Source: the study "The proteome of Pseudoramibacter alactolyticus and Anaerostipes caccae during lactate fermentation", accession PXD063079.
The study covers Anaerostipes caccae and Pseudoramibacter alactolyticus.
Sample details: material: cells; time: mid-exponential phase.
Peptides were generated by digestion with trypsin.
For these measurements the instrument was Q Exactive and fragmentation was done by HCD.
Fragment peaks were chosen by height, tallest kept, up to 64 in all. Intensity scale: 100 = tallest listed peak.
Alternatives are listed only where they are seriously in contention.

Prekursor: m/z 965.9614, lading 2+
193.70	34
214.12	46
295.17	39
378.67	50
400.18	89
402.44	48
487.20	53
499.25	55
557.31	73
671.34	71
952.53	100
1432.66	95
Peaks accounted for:
- 557.31: y5
- 671.34: y6
- 952.53: y9
- 1432.66: y13
- 214.12: b2
- 400.18: b4
- 499.25: b5
Possible peptides:
  NVDAVYDSDPAINPNAQK (confidence 90%)
Elemental formula: C82H127N23O31
Error: +0.7 ppm
Bond coverage: 6 of 17
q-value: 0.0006
Species: Pseudoramibacter alactolyticus
Order taken from the database: N1-V2, D3-A4, Y6-D9, P10-I12, P14-K18